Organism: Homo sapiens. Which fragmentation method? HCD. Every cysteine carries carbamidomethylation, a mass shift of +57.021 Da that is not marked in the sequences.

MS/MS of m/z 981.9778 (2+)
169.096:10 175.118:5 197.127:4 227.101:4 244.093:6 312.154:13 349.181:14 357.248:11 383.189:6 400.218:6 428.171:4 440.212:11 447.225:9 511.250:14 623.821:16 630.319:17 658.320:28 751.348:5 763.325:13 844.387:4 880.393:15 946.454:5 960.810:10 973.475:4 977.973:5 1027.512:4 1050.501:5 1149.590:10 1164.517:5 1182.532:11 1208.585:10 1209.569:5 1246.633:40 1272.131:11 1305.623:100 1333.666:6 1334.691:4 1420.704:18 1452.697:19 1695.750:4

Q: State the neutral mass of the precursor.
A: It is 1961.941 Da, since (m/z − 1.00728) × 2 gives that value.

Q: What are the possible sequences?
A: APVDQFPGTAVESVTDSSR
How sure: 99%

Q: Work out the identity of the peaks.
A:
1305.62  y13
658.32  b6
1452.70  y14
630.32  a6
880.39  y8
511.25  b5
349.18  y3
312.15  internal PVD
440.21  internal PVDQ
169.10  b2
1208.59  y12
383.19  b4
244.09  internal DQ
175.12  y1
946.45  y18 2+
751.35  y7
1050.50  y10
1695.75  y16
973.48  p-NH3 2+
197.13  internal PV

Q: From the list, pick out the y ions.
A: y1, y3, y7, y8, y10, y12, y13, y14, y16 and y18.

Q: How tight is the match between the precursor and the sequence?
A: Expected m/z 981.9738; deviation +4.1 ppm.

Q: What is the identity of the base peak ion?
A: The ion observed at m/z 1305.623 is y13. It represents the last 13 residues (PGTAVESVTDSSR), charge 1+.

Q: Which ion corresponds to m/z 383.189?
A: m/z 383.189 is b4: the first 4 residues (APVD), charge 1+.